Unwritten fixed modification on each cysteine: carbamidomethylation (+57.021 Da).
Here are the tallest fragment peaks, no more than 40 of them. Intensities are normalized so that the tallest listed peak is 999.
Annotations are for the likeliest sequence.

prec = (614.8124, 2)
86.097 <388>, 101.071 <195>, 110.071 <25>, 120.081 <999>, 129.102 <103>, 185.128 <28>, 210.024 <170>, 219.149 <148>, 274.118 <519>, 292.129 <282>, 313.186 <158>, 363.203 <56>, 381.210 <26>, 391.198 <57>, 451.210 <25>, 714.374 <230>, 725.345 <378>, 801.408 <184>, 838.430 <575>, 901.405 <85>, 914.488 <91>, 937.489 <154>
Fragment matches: imm(L/I) (86.097) | imm(Q) (101.071) | imm(F) (120.081) | y1-18 (129.102) | b3-18 (274.118) | b3 (292.129) | y3-18 (363.203) | y3 (381.210) | b4 (391.198) | y6 (725.345) | y7 (838.430) | y8 (937.489)
Possible peptides:
1) GSFVLTQDYAK	fairly high
Modified residues: none | Molecular formula: C56H85N13O18 | Mass error: -2.7 ppm | Bonds covered: 4 of 10 | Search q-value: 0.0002 | Protein: S-adenosylmethionine-dependent methyltransferase domain-containing protein (PP_4306, Q88EZ4) | Residues: 239-249 | Observed mass: 1227.610 Da | Stretches of unproven order: G1-F3, T6-D8, Y9-K11

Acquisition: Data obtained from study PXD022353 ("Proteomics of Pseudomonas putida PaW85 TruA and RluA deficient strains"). The analysed material came from Pseudomonas putida KT2440. Recorded for this sample: strain: PaW85 (KT2440 isogenic); material: whole cells; genotype: rluA deletion; medium: M9 glucose + casamino acids; time: mid-log phase. Digestion enzyme: trypsin. MS used: LTQ Orbitrap XL.